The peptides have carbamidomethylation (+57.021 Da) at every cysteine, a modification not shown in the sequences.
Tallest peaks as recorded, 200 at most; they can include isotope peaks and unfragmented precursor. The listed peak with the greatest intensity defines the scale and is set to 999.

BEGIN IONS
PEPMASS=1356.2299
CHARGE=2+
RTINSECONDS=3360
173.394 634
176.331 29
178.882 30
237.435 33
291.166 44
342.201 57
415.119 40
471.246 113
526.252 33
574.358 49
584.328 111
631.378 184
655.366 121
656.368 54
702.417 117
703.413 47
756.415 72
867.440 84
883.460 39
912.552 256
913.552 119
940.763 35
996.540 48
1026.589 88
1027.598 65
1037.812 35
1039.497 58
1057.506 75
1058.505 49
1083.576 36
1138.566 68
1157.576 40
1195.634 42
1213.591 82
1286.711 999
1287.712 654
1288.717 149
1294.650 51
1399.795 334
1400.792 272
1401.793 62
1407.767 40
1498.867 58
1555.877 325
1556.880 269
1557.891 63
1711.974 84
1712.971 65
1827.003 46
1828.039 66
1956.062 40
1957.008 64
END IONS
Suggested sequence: DLLELATEDGVGVIPYNPIAGGLLSGK, 0.99
Modified residues: none | Theoretical neutral mass: 2710.4429 Da | Error: +0.9 ppm | Bonds covered: 18 of 26 | From protein: L-glyceraldehyde 3-phosphate reductase (gpr3, A0A0D8FSN1) | Observed mass: 2710.445 Da
Matched peaks: y3 (291.166), b3 (342.201), b4 (471.246), y6 (574.358), b5 (584.328), y7 (631.378), b6 (655.366), b6 isotope (656.368), y8 (702.417), b7 (756.415), b8-18 (867.440), y10 (912.552), y10 isotope (913.552), y11 (1026.589), y11 isotope (1027.598), b10-18 (1039.497), b10 (1057.506), b10 isotope (1058.505), b11-18 (1138.566), b12 (1213.591), y13 (1286.711), y13 isotope (1287.712), y13 2nd isotope (1288.717), b13-18 (1294.650), y14 (1399.795), y14 isotope (1400.792), y14 2nd isotope (1401.793), y15 (1498.867), y16 (1555.877), y16 isotope (1556.880), y16 2nd isotope (1557.891), y18 (1711.974), y18 isotope (1712.971), y19 (1827.003), y20 (1956.062)

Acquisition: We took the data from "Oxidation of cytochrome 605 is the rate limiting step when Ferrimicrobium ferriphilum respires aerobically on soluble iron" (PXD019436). organism=Ferrimicrobium acidiphilum DSM 19497. Conditions of this sample: run type: fraction series; strain: DSM 19497; material: cells; fraction: basic reverse phase fraction 02. Enzymatic digestion was performed using trypsin. Precursors were fragmented using HCD; instrument: Orbitrap Fusion.